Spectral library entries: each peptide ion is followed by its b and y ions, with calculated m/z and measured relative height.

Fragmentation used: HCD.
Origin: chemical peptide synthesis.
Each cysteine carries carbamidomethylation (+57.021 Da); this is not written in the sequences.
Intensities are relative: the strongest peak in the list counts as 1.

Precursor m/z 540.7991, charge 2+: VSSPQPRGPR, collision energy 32
175.119(0.69) "y1";187.108(0.37) "b2"
291.677(0.22) "y5++";329.193(0.53) "y3"
404.233(1.00) "y7++";447.749(0.96) "y8++"
491.265(0.78) "y9++";582.347(0.27) "y5"
752.405(0.35) "b7";906.479(0.39) "b9"

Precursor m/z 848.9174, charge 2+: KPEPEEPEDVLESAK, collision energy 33
147.113(0.34) "y1";218.150(0.30) "y2"
226.155(0.45) "b2";305.182(0.64) "y3"
355.198(0.73) "b3";434.225(0.32) "y4"
494.253(0.07) "y9++";526.233(0.14) "b9++"
547.309(0.29) "y5";575.767(0.18) "b10++"
581.293(0.11) "b5";623.296(0.04) "y11++"
632.309(0.10) "b11++";646.377(0.34) "y6"
671.822(0.62) "y12++";696.830(0.06) "b12++"
710.336(0.33) "b6";740.346(0.04) "b13++"
761.404(0.12) "y7";775.865(0.05) "b14++"
784.870(0.15) "y14++";890.447(0.06) "y8"
936.431(0.08) "b8";987.499(0.97) "y9"
1051.458(0.51) "b9";1116.542(0.23) "y10"
1150.526(0.53) "b10";1245.584(0.12) "y11"
1263.610(0.19) "b11";1342.637(1.00) "y12"
1392.653(0.14) "b12";1471.680(0.19) "y13"
1479.685(0.07) "b13";1550.722(0.14) "b14"
1568.733(0.19) "y14"

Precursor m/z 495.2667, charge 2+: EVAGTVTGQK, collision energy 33
147.113(0.11) "y1";229.118(0.18) "b2"
275.171(0.06) "y2";317.182(0.01) "y6++"
332.193(0.25) "y3";345.693(0.02) "y7++"
433.241(0.56) "y4";532.309(0.32) "y5"
633.357(0.22) "y6";690.378(0.61) "y7"
761.415(1.00) "y8";860.484(0.03) "y9"

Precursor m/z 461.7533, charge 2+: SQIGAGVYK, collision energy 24
147.113(0.02) "y1";216.098(0.90) "b2"
310.176(0.07) "y2";329.182(0.10) "b3"
354.208(0.02) "y7++";418.237(0.02) "y8++"
466.266(0.05) "y4";537.303(0.04) "y5"
594.325(0.69) "y6";707.409(1.00) "y7"

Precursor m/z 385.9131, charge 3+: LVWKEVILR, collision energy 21
175.119(0.02) "y1";201.147(0.01) "y3++"
213.160(0.13) "b2";288.203(0.09) "y2"
379.250(0.06) "y6++";401.287(0.11) "y3"
472.290(1.00) "y7++";500.355(0.07) "y4"
521.824(0.36) "y8++";629.398(0.23) "y5"
656.377(0.02) "b5";755.445(0.04) "b6"
757.493(0.08) "y6"

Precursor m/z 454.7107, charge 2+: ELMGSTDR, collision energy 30
175.119(0.19) "y1";243.134(0.16) "b2"
290.146(0.03) "y2";333.647(0.06) "y6++"
391.194(0.10) "y3";478.226(0.18) "y4"
518.228(0.02) "b5";535.247(1.00) "y5"
666.288(0.71) "y6";779.372(0.02) "y7"

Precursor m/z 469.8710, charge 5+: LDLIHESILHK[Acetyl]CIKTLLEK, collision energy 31
147.113(0.40) "y1";229.118(0.38) "b2"
276.155(0.15) "y2";342.202(0.02) "b3"
389.239(0.19) "y3";437.920(0.13) "y10+++"
475.615(0.08) "y11+++";502.324(0.11) "y4"
502.794(0.03) "y8++";542.320(0.04) "y13+++"
587.847(0.23) "y9++";603.371(0.22) "y5"
615.341(0.02) "b15+++";631.021(1.00) "y15+++"
656.376(0.47) "y10++";668.715(0.22) "y16+++"
712.918(0.18) "y11++";731.466(0.08) "y6"
751.395(0.10) "b12++";808.420(0.13) "b7"
812.976(0.13) "y13++";877.498(0.28) "y14++"
921.504(0.07) "b8";1004.581(0.11) "y8"
1174.686(0.08) "y9"

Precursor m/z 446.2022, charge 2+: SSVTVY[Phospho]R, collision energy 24
175.071(0.14) "b2";175.119(0.02) "y1"
274.140(0.04) "b3";309.636(0.03) "y4++"
359.170(0.14) "y5++";375.187(0.04) "b4"
418.149(0.13) "y2";517.217(0.27) "y3"
618.265(1.00) "y4";717.333(0.30) "y5"
804.365(0.02) "y6"

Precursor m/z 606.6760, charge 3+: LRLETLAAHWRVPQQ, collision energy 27
147.076(0.78) "y1";372.188(0.67) "y3"
471.256(0.11) "y4";475.751(0.89) "y7++"
503.296(0.78) "b9++";511.270(0.22) "y8++"
596.335(0.22) "b10++";613.367(0.11) "b5"
627.357(0.44) "y5";674.386(0.44) "b11++"
723.920(0.78) "b12++";726.451(0.22) "b6"
797.488(0.22) "b7";813.437(1.00) "y6"
836.476(0.89) "b14++";868.525(0.89) "b8"
950.495(0.22) "y7"

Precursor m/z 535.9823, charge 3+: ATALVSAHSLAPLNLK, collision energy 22
173.092(0.19) "b2";244.129(0.04) "b3"
292.692(0.02) "y5++";357.213(0.06) "b4"
456.282(0.02) "b5";476.267(0.01) "b10++"
496.798(0.01) "y9++";511.785(0.02) "b11++"
532.317(0.03) "y10++";575.833(0.21) "y11++"
584.377(0.06) "y5";625.367(0.51) "y12++"
655.414(0.05) "y6";681.909(0.38) "y13++"
717.427(1.00) "y14++";767.951(0.08) "y15++"
855.530(0.02) "y8";992.589(0.01) "y9"

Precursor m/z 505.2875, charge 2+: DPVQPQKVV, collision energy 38
118.086(0.16) "y1";213.087(1.00) "b2"
217.155(0.17) "y2";285.684(0.02) "y5++"
312.155(0.74) "b3";345.250(0.47) "y3"
440.214(0.47) "b4";447.774(0.01) "y8++"
473.308(0.06) "y4";537.267(0.03) "b5"
570.361(0.52) "y5";665.325(0.09) "b6"
698.420(0.02) "y6";793.420(0.03) "b7"
797.488(0.02) "y7";892.489(0.02) "b8"

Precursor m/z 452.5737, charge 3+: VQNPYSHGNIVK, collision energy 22
147.113(0.04) "y1";228.134(0.28) "b2"
246.181(0.02) "y2";334.198(0.01) "y6++"
342.177(0.05) "b3";377.714(0.01) "y7++"
459.246(0.04) "y8++";507.772(0.33) "y9++"
530.330(0.03) "y5";564.793(1.00) "y10++"
628.823(0.21) "y11++";667.389(0.02) "y6"
754.421(0.04) "y7";917.484(0.01) "y8"
1014.537(0.01) "y9"

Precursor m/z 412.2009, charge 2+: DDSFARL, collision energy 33
132.102(0.16) "y1";231.061(0.59) "b2"
253.658(0.03) "y4++";288.203(0.15) "y2"
297.174(0.01) "y5++";318.093(0.07) "b3"
359.240(1.00) "y3";506.309(0.63) "y4"
593.341(0.97) "y5";708.367(0.06) "y6"